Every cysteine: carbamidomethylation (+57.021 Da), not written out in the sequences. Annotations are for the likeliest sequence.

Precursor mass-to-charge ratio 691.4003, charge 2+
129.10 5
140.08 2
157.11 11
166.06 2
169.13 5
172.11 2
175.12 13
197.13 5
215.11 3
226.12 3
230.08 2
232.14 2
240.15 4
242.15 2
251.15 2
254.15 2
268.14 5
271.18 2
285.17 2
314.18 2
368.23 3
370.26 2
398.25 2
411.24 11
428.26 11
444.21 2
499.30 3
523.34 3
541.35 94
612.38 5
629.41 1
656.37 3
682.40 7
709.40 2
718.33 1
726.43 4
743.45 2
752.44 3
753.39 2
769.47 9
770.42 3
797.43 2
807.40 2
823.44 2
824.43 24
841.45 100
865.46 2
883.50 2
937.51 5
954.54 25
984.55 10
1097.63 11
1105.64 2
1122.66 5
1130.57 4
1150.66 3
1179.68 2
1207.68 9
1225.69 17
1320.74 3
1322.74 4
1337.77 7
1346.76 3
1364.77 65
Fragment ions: 175.12 [y1 +R]; 232.14 [y2 +G]; 428.26 [y4 +PV]; 541.35 [y5 +L]; 656.37 [y6 +D]; 770.42 [y7 +N]; 883.50 [y8 +I]; 984.55 [y9 +T]; 1097.63 [y10 +I]; 1225.69 [y11 +Q]; 285.17 [b2 +RQ]; 398.25 [b3 +I]; 499.30 [b4 +T]; 612.38 [b5 +I]; 726.43 [b6 +N]; 841.45 [b7 +D]; 954.54 [b8 +L]; 1150.66 [b10 +PV]; 1207.68 [b11 +G]; 157.11 [y1-H2O]; 215.11 [y2-NH3]; 314.18 [y3-NH3]; 411.24 [y4-NH3]; 753.39 [y7-NH3]; 268.14 [b2-NH3]; 709.40 [b6-NH3]; 823.44 [b7-H2O]; 824.43 [b7-NH3]; 937.51 [b8-NH3]; 370.26 [a3]; 1122.66 [a10]; 1179.68 [a11]; 682.40 [prec-H2O 2+]; 169.13 [PV-CO internal]; 197.13 [PV internal]; 230.08 [ND internal]; 242.15 [QI internal]; 254.15 [PVG internal]; 444.21 [TIND internal]
Proposed peptide: RQITINDLPVGR, almost certain
PTMs: none | Molecular formula: C59H104N20O18 | Protein: Peroxiredoxin prdx-2 (prdx-2, A0A0K3AUJ9) | Protein positions: 143-154 | Measured neutral mass: 1380.786 Da | Specificity: one end was not made by the enzyme

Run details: Organism(s): Caenorhabditis elegans. Sample conditions: strain: syp-4::ha(ie29); gfp::cosa-1(meIs8); genotype: HA-tagged SYP-4, GFP-tagged COSA-1; material: meiotic nuclei from germline; time: young adult (48 hours after L1); medium: peptone-enriched nematode growth medium with E. coli OP50; treatment: bait: anti-HA antibody (SYP-4::HA); extract: anti-HA immunoprecipitation, in-gel digestion. Cleavage enzyme: chymotrypsin.